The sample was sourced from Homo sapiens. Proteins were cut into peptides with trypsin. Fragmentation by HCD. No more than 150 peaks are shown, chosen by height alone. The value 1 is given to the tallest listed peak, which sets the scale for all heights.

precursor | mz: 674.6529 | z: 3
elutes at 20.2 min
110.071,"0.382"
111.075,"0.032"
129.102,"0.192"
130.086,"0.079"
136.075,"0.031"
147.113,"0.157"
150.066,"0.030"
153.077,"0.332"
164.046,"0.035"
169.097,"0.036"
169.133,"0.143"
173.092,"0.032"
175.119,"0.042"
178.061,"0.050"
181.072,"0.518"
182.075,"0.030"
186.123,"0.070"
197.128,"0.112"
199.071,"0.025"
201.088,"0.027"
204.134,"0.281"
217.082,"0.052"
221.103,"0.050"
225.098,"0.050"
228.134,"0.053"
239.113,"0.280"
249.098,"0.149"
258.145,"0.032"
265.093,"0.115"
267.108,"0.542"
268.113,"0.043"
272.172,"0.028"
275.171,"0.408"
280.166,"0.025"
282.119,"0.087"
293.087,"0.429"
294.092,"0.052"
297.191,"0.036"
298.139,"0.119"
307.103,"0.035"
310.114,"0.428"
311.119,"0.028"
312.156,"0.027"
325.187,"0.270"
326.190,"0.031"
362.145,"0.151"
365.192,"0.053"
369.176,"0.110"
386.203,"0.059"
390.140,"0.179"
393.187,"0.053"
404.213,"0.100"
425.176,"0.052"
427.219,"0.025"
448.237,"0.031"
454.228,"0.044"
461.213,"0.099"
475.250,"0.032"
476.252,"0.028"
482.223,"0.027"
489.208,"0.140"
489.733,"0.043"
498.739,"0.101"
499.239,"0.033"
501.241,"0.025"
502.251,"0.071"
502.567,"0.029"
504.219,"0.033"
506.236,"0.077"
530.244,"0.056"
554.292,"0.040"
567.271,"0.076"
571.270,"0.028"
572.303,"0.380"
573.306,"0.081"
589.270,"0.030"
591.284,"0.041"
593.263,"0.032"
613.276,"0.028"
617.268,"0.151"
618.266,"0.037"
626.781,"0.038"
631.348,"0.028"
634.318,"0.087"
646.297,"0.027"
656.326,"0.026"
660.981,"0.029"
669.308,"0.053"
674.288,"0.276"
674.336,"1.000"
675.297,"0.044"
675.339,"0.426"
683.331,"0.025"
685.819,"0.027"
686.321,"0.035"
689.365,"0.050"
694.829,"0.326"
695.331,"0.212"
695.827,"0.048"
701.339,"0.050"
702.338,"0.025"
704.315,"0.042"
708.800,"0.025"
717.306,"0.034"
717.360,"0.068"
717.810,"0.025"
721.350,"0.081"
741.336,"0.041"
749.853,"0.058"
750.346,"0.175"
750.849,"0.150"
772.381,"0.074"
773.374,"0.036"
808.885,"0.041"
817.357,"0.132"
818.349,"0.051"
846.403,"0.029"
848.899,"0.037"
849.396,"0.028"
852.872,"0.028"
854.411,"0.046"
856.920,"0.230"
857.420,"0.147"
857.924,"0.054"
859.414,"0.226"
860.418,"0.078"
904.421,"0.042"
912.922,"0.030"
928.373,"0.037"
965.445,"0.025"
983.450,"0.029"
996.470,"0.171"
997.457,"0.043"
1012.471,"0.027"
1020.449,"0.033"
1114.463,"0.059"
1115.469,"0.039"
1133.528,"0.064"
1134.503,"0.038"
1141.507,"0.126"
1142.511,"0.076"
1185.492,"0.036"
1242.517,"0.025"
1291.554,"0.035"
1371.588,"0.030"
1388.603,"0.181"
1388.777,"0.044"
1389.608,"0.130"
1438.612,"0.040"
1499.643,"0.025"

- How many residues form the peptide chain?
  19 amino acid residues.

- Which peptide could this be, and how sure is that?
  - (carb)-HEPVQPSAHHSAEPAEAGK | 99%

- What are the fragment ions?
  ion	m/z
imm. H	110.071
imm. H 13C	111.075
y1-H2O	129.102
y1-NH3	130.086
y1	147.113
a1	153.077
int PA	169.097
int PV-CO	169.133
int AE-CO	173.092
b1	181.072
b1 13C	182.075
y2-H2O	186.123
int PV	197.128
int AE	201.088
y2	204.134
int HS	225.098
int VQ	228.134
y3-NH3	258.145
y3	275.171
a2	282.119
int AEP	298.139
b2	310.114
b2 13C	311.119
int PVQ	325.187
int PVQ 13C	326.190
int AEPA	369.176
y4-H2O	386.203
int PSAH	393.187
y4	404.213
int HSAE	425.176
int EPVQ	454.228
y5	475.250
y10-H2O++	489.733
y10++	498.739
y10++ 13C	499.239
b4	506.236
int PSAHH	530.244
y6-H2O	554.292
y11++	567.271
y6	572.303
y6 13C	573.306
b5-NH3	617.268
b5-NH3 13C	618.266
y7-H2O	683.331
y14-H2O++	685.819
y14-NH3++	686.321
y14++	694.829
y14++ 13C	695.331
y14++ 13C2	695.827
y7	701.339
y7 13C	702.338
b13-NH3++	717.306
b13-NH3++ 13C	717.810
y15-H2O++	749.853
y15-NH3++	750.346
y15-NH3++ 13C	750.849
y8	772.381
y17++	856.920
y17++ 13C	857.420
y17++ 13C2	857.924
y9	859.414
y9 13C	860.418
y18-NH3++	912.922
y10	996.470
y11	1133.528

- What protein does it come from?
  Methyl-CpG-binding protein 2 (MECP2, P51608), residues 43 to 61.